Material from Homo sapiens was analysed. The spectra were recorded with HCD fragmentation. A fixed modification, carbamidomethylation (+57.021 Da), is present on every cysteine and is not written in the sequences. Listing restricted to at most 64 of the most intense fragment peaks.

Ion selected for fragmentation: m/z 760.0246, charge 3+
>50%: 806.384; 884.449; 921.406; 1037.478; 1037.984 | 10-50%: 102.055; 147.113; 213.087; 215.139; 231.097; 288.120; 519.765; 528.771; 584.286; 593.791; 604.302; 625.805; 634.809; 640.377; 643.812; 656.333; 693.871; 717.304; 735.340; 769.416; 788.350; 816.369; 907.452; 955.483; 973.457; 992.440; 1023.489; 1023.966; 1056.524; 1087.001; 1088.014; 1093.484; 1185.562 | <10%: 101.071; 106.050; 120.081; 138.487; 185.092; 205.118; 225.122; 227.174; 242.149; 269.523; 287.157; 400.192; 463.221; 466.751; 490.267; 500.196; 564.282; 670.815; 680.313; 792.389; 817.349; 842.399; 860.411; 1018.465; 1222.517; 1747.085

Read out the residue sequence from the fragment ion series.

Charge 3+ and m/z 760.0246 put the neutral mass of the precursor at 2277.052 Da.

y series, C-terminal residue first, counted from water plus a proton (19.018):
y1 106.050: +87.032 = S
y2 205.118: +99.068 = V
y4 490.267: +285.149 = a mass that would fit E + R, or V + W
y5 604.302: +114.035 = N
y6 735.340: +131.038 = M
y7 806.384: +71.044 = A
y8 921.406: +115.022 = D
y9 992.440: +71.034 = A
y10 1093.484: +101.044 = T
y11 1222.517: +129.033 = E
What remains between the final y ion and the whole peptide (MH+)? 1055.54 = a gap, left open

We read the b series from the N-terminus, starting from a proton (1.007):
b2 242.149: +241.142 = a mass that would fit L/I + Q
b 640.377: +398.228 = a gap, left open
b 769.416: +129.039 = E
b 884.449: +115.033 = D
b 955.483: +71.034 = A
b 1056.524: +101.041 = T
b 1185.562: +129.038 = E

What the steps support is [241.142 Da][398.228 Da]EDATETADAMN[285.149 Da]VS; they leave the rest open.

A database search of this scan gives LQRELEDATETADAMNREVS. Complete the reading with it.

- LQ: calculated 241.143, observed 241.142
- REL: calculated 398.228, observed 398.228
- RE: calculated 285.144, observed 285.149
Its calculated mass is 2277.054 Da, and the precursor gives 2277.052.

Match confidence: 99%
Peak labels: 101.071 = imm. Q, 102.055 = imm. E, 106.050 = y1, 205.118 = y2, 213.087 = TE-H2O internal, 225.122 = b2-NH3, 231.097 = TE internal, 242.149 = b2, 288.120 = DAT internal, 400.192 = NRE internal, 490.267 = y4, 519.765 = b9-H2O(2+), 528.771 = b9(2+), 584.286 = b10-H2O(2+), 604.302 = y5, 634.809 = b11-H2O(2+), 640.377 = b5, 643.812 = b11(2+), 670.815 = b12-NH3(2+), 735.340 = y6, 769.416 = b6, 806.384 = y7, 884.449 = b7, 921.406 = y8, 955.483 = b8, 992.440 = y9, 1037.478 = b18(2+), 1037.984 = b18(2+) isotope, 1056.524 = b9, 1087.001 = b19(2+), 1093.484 = y10, 1185.562 = b10, 1222.517 = y11